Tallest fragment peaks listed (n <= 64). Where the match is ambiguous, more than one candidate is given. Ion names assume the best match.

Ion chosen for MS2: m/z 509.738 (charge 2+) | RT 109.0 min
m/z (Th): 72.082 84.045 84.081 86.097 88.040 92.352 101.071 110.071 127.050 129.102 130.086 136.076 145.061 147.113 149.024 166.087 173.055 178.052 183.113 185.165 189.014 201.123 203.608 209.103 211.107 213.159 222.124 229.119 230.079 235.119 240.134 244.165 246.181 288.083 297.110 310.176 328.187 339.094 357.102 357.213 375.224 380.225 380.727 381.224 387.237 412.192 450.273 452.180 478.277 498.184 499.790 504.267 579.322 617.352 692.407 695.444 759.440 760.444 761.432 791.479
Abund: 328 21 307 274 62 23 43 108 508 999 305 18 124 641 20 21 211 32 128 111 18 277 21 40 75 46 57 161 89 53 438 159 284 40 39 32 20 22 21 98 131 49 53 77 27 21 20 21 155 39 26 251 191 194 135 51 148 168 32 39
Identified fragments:
72.082  immonium V
84.045  immonium E-H2O
84.081  immonium K-NH3
86.097  immonium L/I
88.040  immonium D
129.102  y1-H2O
130.086  y1-NH3
145.061  a2
147.113  y1
173.055  b2
246.181  y2
288.083  b3
357.213  y3-H2O
375.224  y3
498.184  b5-NH3
504.267  y4
617.352  y5
Sequence: GDDNLEEVK
Match probability: 99%
Chemical formula: C41H67N11O19 | Calculated monoisotopic mass: 1017.4615 Da | Organism: Helicobacter pylori | Measured neutral mass: 1017.461 Da | Order taken from the database: G1-D2
Probable second peptide in the scan: EVVLTPHPK, 2+, precursor 510.30. Ions: b2 229.119, y2 244.165, b3 328.187, y3 381.224, y4 478.277, y5 579.322, y6 692.407, y7 791.479

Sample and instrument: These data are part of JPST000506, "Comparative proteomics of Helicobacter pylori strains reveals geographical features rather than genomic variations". The sample: organism: Helicobacter pylori. Proteins were cut into peptides with trypsin.